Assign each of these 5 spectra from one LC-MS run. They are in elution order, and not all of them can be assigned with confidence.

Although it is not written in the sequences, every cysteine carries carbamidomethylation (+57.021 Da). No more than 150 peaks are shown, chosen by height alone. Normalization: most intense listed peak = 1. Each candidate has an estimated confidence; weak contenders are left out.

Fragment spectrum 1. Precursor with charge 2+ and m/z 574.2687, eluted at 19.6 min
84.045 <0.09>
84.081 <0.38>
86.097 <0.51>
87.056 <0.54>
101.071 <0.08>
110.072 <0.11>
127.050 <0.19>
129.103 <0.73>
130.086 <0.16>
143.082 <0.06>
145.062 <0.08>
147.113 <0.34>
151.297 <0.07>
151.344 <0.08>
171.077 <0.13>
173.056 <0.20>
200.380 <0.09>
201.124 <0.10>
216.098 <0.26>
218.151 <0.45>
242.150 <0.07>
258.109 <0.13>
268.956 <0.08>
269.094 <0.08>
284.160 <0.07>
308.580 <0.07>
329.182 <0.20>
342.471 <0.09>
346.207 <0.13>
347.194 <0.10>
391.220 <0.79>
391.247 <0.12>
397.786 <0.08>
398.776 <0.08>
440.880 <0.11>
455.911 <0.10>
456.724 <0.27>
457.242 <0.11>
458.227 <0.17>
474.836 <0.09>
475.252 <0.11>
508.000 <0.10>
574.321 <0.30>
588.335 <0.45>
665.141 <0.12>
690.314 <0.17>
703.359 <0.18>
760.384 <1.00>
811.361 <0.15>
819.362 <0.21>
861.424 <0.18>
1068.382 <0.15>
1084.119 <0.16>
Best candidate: GDNTGDIQEAK
Conf.: strong
Other candidates: none in contention
Molecular formula: C45H74N14O21; Precursor error: +6.6 ppm; Residues the ladder does not order: G1-D2
Peak identities: y1 +K 147.113, y2 +A 218.151, y3 +E 347.194, y4 +Q 475.252, y5 +I 588.335, y6 +D 703.359, y7 +G 760.384, y8 +T 861.424, b2 +GD 173.056, y1-H2O 129.103, y1-NH3 130.086, y2-NH3 201.124, y3-H2O 329.182, y4-H2O 457.242, y4-NH3 458.227, a2 145.062, NT internal 216.098, IQ internal 242.150, QE internal 258.109, immonium E-H2O 84.045, immonium K-NH3 84.081, immonium L/I 86.097, immonium N 87.056, immonium Q 101.071

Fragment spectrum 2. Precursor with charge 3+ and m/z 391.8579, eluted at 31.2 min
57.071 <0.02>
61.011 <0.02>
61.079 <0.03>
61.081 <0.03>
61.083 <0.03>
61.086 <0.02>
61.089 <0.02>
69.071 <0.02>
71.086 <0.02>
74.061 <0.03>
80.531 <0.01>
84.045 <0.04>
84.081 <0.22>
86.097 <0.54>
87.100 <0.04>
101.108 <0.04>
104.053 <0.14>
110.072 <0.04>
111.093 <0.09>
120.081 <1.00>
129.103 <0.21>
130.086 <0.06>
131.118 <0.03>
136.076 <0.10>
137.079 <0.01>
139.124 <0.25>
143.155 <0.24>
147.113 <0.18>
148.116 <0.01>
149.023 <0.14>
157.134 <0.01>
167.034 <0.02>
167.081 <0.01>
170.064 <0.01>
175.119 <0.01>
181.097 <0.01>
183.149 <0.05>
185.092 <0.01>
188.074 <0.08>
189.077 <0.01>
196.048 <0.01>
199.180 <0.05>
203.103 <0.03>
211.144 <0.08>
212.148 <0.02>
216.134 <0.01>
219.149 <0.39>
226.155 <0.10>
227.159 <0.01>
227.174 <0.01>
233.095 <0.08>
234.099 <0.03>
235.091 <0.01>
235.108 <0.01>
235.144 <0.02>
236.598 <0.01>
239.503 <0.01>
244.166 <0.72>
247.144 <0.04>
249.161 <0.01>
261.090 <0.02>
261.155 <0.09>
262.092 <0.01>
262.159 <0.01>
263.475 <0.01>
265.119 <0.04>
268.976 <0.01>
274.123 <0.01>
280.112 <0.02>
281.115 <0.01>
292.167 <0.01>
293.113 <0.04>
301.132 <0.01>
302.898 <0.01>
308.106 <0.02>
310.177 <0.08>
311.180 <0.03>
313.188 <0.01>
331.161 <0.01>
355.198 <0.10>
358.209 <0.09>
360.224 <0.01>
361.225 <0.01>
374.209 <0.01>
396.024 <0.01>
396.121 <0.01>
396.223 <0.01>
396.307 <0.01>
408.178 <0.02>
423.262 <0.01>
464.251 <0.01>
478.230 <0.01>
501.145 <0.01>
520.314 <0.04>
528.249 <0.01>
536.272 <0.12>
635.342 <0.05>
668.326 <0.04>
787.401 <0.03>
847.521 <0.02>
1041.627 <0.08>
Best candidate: KSDFAPSFM[+15.9949]K
Conf.: moderate
Other candidates: none in contention
Peak identities: y1 +K 147.113, y1++ 74.061, y4 +SFM[+15.9949] 528.249, b2 +KS 216.134, b3 +D 331.161, b4 +F 478.230, y1-H2O 129.103, y1-NH3 130.086, y4-CH4SO 464.251, a1 101.108, immonium K-NH3 84.081, immonium M 104.053, immonium F 120.081, y1 13C 148.116

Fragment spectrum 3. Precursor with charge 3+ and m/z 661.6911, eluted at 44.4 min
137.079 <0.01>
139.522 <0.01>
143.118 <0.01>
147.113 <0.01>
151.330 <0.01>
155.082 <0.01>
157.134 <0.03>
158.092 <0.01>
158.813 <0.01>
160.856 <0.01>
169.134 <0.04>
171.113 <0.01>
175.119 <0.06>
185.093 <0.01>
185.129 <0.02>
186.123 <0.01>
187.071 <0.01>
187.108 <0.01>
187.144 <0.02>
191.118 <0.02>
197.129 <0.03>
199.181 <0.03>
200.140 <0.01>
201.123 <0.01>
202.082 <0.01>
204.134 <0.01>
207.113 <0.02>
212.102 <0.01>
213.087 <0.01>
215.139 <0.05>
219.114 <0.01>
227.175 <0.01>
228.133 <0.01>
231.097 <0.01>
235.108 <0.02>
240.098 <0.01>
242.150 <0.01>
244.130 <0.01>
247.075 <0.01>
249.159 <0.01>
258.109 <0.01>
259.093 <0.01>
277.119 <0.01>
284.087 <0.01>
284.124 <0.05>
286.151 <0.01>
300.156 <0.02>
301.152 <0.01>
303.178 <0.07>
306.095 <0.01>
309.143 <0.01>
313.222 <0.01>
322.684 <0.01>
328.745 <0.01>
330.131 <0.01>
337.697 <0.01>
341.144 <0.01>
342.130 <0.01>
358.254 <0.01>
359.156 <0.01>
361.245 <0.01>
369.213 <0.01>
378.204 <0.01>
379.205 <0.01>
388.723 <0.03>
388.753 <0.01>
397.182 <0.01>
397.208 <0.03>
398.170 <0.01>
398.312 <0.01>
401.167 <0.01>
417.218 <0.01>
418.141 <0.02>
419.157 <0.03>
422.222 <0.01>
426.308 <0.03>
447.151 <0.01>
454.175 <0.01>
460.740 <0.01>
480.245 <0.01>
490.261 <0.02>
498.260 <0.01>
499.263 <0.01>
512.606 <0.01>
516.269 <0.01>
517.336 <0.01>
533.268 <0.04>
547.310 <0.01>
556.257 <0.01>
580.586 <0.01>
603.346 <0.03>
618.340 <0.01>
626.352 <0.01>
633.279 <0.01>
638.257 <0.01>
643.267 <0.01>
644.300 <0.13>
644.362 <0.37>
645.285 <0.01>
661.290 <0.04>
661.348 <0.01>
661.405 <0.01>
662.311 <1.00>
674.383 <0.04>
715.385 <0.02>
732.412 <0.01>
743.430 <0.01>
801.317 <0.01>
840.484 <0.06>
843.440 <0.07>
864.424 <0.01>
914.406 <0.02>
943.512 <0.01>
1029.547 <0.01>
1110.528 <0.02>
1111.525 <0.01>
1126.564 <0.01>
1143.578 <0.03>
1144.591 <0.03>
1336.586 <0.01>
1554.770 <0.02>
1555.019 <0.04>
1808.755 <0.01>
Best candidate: KIAICEQVSNPVPGELTK
Conf.: very strong
Other candidates: none in contention
Molecular formula: C86H147N23O28S; Precursor error: +0.4 ppm; Residues the ladder does not order: K1-A3, C5-E6, V8-S9, G14-E15, L16-T17
Peak identities: y1 +K 147.113, y3 +LT 361.245, y5 +GE 547.310, y6 +P 644.362, y6++ 322.684, y7 +V 743.430, y8 +P 840.484, b3 +KIA 313.222, b4 +I 426.308, b6 +CE 715.385, b7 +Q 843.440, b7++ 422.222, b9 +VS 1029.547, b10 +N 1143.578, y6-H2O 626.352, b10-NH3 1126.564, a4 398.312, PGE internal 284.124, GEL internal 300.156, VSN internal 301.152, PGEL internal 397.208, CEQ internal 418.141, PVPGE internal 480.245, PGELT internal 498.260, PGELT internal 13C 499.263, b10 13C 1144.591

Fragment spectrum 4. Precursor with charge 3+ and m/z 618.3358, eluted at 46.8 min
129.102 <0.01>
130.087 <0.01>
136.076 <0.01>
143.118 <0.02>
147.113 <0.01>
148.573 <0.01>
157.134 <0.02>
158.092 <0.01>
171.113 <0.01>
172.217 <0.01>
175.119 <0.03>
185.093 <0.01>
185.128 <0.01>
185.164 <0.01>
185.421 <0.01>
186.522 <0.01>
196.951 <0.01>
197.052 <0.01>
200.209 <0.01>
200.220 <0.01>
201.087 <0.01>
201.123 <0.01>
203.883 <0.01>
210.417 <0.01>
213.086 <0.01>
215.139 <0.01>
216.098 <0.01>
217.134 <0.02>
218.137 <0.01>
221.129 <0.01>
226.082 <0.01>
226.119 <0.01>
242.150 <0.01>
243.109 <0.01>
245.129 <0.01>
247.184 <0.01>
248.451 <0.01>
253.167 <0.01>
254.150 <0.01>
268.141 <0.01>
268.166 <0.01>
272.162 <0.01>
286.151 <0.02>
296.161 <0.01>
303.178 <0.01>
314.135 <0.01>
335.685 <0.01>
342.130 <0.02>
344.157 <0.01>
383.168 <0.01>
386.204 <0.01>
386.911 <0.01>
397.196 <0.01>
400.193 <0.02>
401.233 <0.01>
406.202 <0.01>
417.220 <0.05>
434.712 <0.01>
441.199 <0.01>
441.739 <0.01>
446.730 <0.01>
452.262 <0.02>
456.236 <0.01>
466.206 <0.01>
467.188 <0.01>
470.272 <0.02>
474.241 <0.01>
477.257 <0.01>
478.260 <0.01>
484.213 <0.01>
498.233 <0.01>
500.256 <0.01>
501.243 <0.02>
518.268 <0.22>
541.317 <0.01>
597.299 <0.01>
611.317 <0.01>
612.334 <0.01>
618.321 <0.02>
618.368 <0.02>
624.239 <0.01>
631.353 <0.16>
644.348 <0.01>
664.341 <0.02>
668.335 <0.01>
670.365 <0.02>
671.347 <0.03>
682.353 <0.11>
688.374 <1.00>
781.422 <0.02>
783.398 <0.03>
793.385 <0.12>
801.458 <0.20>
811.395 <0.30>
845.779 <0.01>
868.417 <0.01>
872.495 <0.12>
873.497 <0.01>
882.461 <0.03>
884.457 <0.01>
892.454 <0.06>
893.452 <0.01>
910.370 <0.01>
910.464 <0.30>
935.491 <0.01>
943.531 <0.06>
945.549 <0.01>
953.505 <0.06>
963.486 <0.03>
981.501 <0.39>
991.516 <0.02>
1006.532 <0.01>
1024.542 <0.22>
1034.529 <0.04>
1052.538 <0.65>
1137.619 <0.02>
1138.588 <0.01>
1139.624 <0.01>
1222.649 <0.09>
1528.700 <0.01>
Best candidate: EAIRPDEVAAIGITNQR
Conf.: very strong
Other candidates: none in contention
Molecular formula: C78H133N25O27; Precursor error: +2.9 ppm; Residues the ladder does not order: E1-A2, I3-R4, P5-D6
Peak identities: y1 +R 175.119, y2 +Q 303.178, y3 +N 417.220, y4 +T 518.268, y5 +I 631.353, y6 +G 688.374, y7 +I 801.458, y7++ 401.233, y8 +A 872.495, y9 +A 943.531, b2 +EA 201.087, b4 +IR 470.272, b6 +PD 682.353, b7 +E 811.395, b7++ 406.202, b8 +V 910.464, b9 +A 981.501, b10 +A 1052.538, b12 +IG 1222.649, y1-NH3 158.092, y2-NH3 286.151, y3-NH3 400.193, y4-H2O 500.256, y4-NH3 501.243, y6-H2O 670.365, y6-NH3 671.347, y6-H2O++ 335.685, b3-H2O 296.161, b4-H2O 452.262, b6-H2O 664.341, b7-H2O 793.385, b7-H2O++ 397.196, b8-H2O 892.454, b8-H2O++ 446.730, b9-H2O 963.486, b10-H2O 1034.529, a7 783.398, a9 953.505, a10 1024.542, precursor-H2O+++ 612.334, VA-CO internal 143.118, AI-CO internal 157.134, VA internal 171.113, PD-CO internal 185.093, AI internal 185.128, PD internal 213.086, IT internal 215.139, TN internal 216.098, VAA internal 242.150, NQ internal 243.109, GIT-H2O internal 254.150, GIT internal 272.162, PDE internal 342.130, TNQ internal 344.157, GITN internal 386.204, PDEV internal 441.199, RPDE internal 498.233, y8 13C 873.497, b8-H2O 13C 893.452

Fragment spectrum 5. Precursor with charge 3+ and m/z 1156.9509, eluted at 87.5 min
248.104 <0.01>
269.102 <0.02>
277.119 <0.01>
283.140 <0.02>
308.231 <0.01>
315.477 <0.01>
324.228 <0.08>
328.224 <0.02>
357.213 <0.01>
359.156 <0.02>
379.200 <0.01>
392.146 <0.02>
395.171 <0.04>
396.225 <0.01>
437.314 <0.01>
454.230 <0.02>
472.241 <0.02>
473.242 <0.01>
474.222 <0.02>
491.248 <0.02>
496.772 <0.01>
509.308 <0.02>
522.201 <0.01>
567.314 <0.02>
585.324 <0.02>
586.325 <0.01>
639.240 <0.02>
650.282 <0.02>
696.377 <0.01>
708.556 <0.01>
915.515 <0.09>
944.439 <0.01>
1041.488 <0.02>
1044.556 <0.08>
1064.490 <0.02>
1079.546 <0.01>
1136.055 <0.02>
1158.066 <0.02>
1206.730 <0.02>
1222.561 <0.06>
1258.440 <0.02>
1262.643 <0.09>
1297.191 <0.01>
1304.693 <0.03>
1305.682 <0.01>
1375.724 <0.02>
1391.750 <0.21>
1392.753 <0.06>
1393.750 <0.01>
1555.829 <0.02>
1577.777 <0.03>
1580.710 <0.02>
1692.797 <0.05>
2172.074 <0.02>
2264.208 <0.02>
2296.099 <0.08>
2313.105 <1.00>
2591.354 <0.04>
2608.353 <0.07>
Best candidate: ILTAADLYPLLITDNTWYPHIEPLTIQSEK
Conf.: strong
Other candidates: none in contention
Molecular formula: C162H250N36O48; Precursor error: +2.3 ppm; Residues the ladder does not order: I1-T3, A4-D6, L7-Y8, P9-I12, T13-Y18, P19-I21, P23-I26, Q27-K30
Peak identities: y4 491.248, y8 915.515, y9 +E 1044.556, y12 +PHI 1391.750, y12++ 696.377, y18 2172.074, y22 2608.353, y22++ 1304.693, b3 +ILT 328.224, b6 +AAD 585.324, y4-NH3 474.222, y22-NH3 2591.354, b6-H2O 567.314, PLL internal 324.228, LTAA internal 357.213, TAAD internal 359.156, PLLI internal 437.314, b6 13C 586.325, y12 13C 1392.753, y12 13C2 1393.750

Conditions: Sample conditions: organism: Treponema phagedenis; material: cell pellet. Digestion of the proteins employed trypsin. Acquisition instrument: Q Exactive.